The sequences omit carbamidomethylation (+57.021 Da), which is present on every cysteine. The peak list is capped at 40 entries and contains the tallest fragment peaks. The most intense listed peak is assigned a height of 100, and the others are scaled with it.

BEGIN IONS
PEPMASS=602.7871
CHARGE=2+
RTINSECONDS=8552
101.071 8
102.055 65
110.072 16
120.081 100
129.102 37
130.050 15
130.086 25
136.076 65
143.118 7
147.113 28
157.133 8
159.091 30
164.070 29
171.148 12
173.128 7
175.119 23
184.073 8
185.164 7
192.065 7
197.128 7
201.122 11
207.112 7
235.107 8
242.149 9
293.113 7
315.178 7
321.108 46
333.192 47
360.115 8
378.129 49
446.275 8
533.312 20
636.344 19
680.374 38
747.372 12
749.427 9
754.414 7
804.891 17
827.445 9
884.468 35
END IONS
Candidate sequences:
1. [+27.9949]-YEGFFSLWK - 90%
Modifications: formylation on the N-terminus
Formula: C61H77N11O15
Calculated monoisotopic mass: 1203.5601 Da
Precursor mass error: -0.3 ppm
Explained intensity: 78%
Bonds covered: 8 of 8
From protein: Mitochondrial 2-oxoglutarate/malate carrier protein (Slc25a11, Q9CR62)
Protein positions: 272-280
Protein's organism: Mus musculus
Annotated peaks:
ion	m/z
imm. F	120.081
imm. E	102.055
imm. Y	136.076
b3	378.129
y2	333.192
b2	321.108
y5	680.374
y1-H2O	129.102
y7	884.468
imm. W	159.091
a1	164.070
y1	147.113
y1-NH3	130.086
y4	533.312
internal SL	201.122
y6	827.445
b3-H2O	360.115
internal FS	235.107
y3	446.275
internal FS-CO	207.112
b1	192.065
internal SL-CO	173.128
a2	293.113

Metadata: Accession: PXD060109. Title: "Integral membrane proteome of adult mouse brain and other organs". Biological source: Mus musculus. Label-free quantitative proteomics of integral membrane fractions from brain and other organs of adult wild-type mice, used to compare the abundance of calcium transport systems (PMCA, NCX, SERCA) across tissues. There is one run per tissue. Digestion: trypsin.